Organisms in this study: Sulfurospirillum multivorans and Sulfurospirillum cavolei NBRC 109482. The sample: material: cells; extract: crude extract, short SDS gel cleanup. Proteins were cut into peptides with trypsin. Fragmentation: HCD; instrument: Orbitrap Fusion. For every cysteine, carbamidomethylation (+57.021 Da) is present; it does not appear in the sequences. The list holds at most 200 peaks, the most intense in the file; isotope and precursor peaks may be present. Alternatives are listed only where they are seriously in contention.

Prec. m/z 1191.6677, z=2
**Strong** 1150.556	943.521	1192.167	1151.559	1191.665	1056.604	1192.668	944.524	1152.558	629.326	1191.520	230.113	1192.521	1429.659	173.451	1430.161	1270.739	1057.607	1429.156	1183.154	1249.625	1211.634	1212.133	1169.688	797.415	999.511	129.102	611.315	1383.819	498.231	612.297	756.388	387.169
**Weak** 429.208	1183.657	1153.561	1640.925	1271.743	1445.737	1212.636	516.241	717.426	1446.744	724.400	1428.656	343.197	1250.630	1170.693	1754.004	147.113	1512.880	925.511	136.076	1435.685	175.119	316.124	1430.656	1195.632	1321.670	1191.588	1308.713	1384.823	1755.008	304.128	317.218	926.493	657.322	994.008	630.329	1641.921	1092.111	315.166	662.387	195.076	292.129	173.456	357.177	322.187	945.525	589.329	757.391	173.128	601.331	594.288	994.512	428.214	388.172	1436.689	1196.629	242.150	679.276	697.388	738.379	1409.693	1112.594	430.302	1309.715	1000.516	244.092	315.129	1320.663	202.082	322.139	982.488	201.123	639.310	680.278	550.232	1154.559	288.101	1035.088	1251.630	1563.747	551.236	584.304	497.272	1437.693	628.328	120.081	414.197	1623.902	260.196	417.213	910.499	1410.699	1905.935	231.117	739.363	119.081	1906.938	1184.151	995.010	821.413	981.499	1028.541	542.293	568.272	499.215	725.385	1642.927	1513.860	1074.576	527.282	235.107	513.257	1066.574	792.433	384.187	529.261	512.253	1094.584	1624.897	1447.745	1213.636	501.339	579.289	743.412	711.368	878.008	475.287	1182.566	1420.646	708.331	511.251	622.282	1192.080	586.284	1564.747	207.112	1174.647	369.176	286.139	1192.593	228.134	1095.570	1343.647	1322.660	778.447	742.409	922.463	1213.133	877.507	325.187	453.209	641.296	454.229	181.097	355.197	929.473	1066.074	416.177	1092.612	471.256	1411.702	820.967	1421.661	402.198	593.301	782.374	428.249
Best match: SINSNIIQELTIIPEKNNTLK
Chance of being right: 0.99
Error: +1.8 ppm; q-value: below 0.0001; Source protein: Membrane protein (SMUL_0711, A0AA86DYT6); Organism: Sulfurospirillum multivorans; Neutral mass: 2381.321 Da; Stretches of unproven order: S1-I2, Q8-E9, P14-E15, N18-T19
Fragment assignments: 129.102 y1-H2O, 147.113 y1, 173.128 a2, 201.123 b2, 202.082 internal NS, 228.134 internal IN, 242.150 internal IQ, 260.196 y2, 315.166 b3, 316.124 internal NSN, 355.197 internal PEK, 384.187 b4-H2O, 402.198 b4, 428.249 internal SNII, 429.208 internal INSN, 475.287 y4, 498.231 b5-H2O, 499.215 b5-NH3, 516.241 b5, 589.329 y5, 601.331 a6, 611.315 b6-H2O, 612.297 b6-NH3, 629.326 b6, 630.329 b6 isotope, 717.426 y6, 724.400 b7-H2O, 725.385 b7-NH3, 742.409 b7, 820.967 y14(2+), 877.507 y15(2+), 878.008 y15(2+) isotope, 925.511 y8-H2O, 926.493 y8-NH3, 943.521 y8, 944.524 y8 isotope, 945.525 y8 2nd isotope, 981.499 b9-H2O, 982.488 b9-NH3, 999.511 b9, 1000.516 b9 isotope, 1056.604 y9, 1057.607 y9 isotope, 1094.584 b10-H2O, 1095.570 b10-NH3, 1112.594 b10, 1169.688 y10, 1170.693 y10 isotope, 1183.154 precursor-NH3(2+), 1183.657 precursor-NH3(2+) isotope, 1184.151 precursor-NH3(2+) 2nd isotope, 1191.665 precursor(2+), 1192.167 precursor(2+) isotope, 1192.668 precursor(2+) 2nd isotope, 1195.632 b11-H2O, 1196.629 b11-H2O isotope, 1270.739 y11, 1271.743 y11 isotope, 1308.713 b12-H2O, 1309.715 b12-H2O isotope, 1383.819 y12, 1384.823 y12 isotope, 1623.902 y14-NH3, 1624.897 y14-NH3 isotope, 1640.925 y14, 1641.921 y14 isotope, 1642.927 y14 2nd isotope, 1754.004 y15, 1755.008 y15 isotope